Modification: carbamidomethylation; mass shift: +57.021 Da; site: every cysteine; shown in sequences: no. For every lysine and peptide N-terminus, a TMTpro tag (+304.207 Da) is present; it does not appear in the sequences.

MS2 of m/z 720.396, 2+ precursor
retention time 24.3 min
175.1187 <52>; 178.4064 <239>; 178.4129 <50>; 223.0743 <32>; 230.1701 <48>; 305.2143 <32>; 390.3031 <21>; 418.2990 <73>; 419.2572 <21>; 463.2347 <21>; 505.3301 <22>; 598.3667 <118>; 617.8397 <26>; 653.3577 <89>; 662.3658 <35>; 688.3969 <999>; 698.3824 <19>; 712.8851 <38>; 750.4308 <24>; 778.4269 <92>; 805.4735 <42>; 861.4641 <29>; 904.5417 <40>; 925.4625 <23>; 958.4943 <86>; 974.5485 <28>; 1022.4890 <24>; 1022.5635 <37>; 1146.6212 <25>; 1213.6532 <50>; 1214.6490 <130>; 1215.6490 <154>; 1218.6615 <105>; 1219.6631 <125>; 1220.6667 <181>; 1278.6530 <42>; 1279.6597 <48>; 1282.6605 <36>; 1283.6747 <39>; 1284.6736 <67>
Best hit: LSASDM(+15.99)LQVR
Match probability: 0.90
Competing matches: none close
PTMs: oxidation on M6; Formula: C54[13C]7H107N15[15N]2O20S; Calculated monoisotopic mass: 1438.7775 Da; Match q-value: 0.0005; From protein: WD repeat-containing protein 48 (WDR48, Q8TAF3); Protein positions: 585-594; Taxon: Homo sapiens; Observed mass: 1438.777 Da
Peak labels: 175.12 -> y1, 305.21 -> tag ion, 390.30 -> a1, 418.30 -> b1, 505.33 -> b2, 598.37 -> y5-64, 662.37 -> y5, 688.40 -> p-64^2, 750.43 -> a5, 778.43 -> b5, 861.46 -> b6-64, 925.46 -> b6, 958.49 -> y9-64, 974.55 -> b7-64, 1022.49 -> y9

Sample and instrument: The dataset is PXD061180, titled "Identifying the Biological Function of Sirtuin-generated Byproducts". The material is from Homo sapiens. Sample details: strain: HCT116; material: cell lysate; extract: soluble fraction after 48-58 °C heat gradient; multiplexed treatments: water control, O-acetyl-ADP-ribose, ADP-ribose, nicotinamide, NAD, AMP (1 mM each). Proteolysis was carried out with trypsin. Run on Orbitrap Fusion Lumos, fragmented with HCD.